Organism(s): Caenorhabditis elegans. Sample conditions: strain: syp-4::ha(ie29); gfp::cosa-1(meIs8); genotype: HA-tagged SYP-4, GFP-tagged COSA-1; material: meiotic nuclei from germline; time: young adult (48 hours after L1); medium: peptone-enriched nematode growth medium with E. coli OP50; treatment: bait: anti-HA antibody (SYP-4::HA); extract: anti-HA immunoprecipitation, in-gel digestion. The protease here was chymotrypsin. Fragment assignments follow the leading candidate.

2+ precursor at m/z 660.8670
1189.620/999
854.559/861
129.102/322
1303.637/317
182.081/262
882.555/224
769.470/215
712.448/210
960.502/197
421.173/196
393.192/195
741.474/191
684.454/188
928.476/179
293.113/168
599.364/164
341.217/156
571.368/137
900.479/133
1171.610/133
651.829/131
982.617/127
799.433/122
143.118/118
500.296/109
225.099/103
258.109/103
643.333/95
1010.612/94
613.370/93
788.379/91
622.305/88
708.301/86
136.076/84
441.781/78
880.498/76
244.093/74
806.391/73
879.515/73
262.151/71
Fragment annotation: 182.081 [y1 +Y] | 500.296 [b5] | 599.364 [b6 +V] | 712.448 [b7 +I] | 769.470 [b8 +G] | 882.555 [b9 +I] | 441.781 [b9++] | 1010.612 [b10 +Q] | 293.113 [y2-H2O] | 421.173 [y3-H2O] | 571.368 [a6] | 684.454 [a7] | 741.474 [a8] | 854.559 [a9] | 982.617 [a10] | 136.076 [imm. Y]
Sequence: RAGSKVIGIQEY
Confidence: almost certain
Elemental formula: C58H97N17O18
Monoisotopic mass: 1319.7197 Da
Error: -0.2 ppm
Backbone bonds with an ion: 7 of 11
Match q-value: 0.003
Taxon: Caenorhabditis elegans
Termini: one end was not made by the enzyme
Order taken from the database: R1-K5